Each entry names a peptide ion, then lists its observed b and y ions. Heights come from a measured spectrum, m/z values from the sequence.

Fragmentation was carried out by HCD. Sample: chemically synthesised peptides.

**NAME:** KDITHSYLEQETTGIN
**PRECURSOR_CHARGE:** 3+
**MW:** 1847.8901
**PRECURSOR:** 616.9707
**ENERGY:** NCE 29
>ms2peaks
<133.061, 1000> <y1>
<244.129, 23> <b2>
<246.145, 63> <y2>
<303.166, 26> <y3>
<341.680, 11> <b6++>
<357.213, 19> <b3>
<404.214, 23> <y4>
<423.211, 8> <b7++>
<458.261, 17> <b4>
<479.753, 29> <b8++>
<544.275, 48> <b9++>
<595.320, 32> <b5>
<608.304, 157> <b10++>
<672.825, 177> <b11++>
<682.352, 21> <b6>
<723.349, 88> <b12++>
<746.849, 22> <y13++>
<762.363, 17> <y7>
<773.873, 36> <b13++>
<802.384, 271> <b14++>
<803.391, 77> <y14++>
<845.415, 77> <b7>
<858.926, 86> <b15++>
<958.499, 35> <b8>
<1004.490, 40> <y9>
<1087.542, 55> <b9>
<1215.600, 20> <b10>
<1344.643, 11> <b11>

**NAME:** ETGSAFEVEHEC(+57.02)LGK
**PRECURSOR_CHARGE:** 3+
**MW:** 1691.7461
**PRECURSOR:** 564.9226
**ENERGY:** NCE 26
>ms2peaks
<147.113, 18> <y1>
<204.134, 28> <y2>
<231.098, 44> <b2>
<372.179, 11> <y6++>
<436.700, 25> <y7++>
<477.249, 16> <y4>
<486.234, 119> <y8++>
<550.756, 307> <y9++>
<606.292, 46> <y5>
<624.290, 1000> <y10++>
<659.808, 723> <y11++>
<703.324, 178> <y12++>
<731.835, 609> <y13++>
<743.350, 55> <y6>
<782.359, 58> <y14++>
<872.393, 55> <y7>
<971.461, 38> <y8>
<1100.504, 23> <y9>

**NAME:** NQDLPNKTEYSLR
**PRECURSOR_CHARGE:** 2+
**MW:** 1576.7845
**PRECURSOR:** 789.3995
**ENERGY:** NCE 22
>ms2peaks
<175.119, 101> <y1>
<243.109, 340> <b2>
<288.203, 26> <y2>
<358.136, 728> <b3>
<375.235, 62> <y3>
<471.220, 451> <b4>
<538.298, 159> <y4>
<554.293, 83> <y9++>
<568.273, 19> <b5>
<610.835, 531> <y10++>
<667.341, 70> <y5>
<668.349, 291> <y11++>
<682.315, 24> <b6>
<732.378, 127> <y12++>
<768.389, 240> <y6>
<810.410, 37> <b7>
<896.484, 49> <y7>
<911.458, 24> <b8>
<1010.527, 32> <y8>
<1040.501, 84> <b9>
<1107.579, 1000> <y9>
<1203.564, 19> <b10>
<1220.663, 124> <y10>
<1335.690, 162> <y11>
<1403.680, 31> <b12>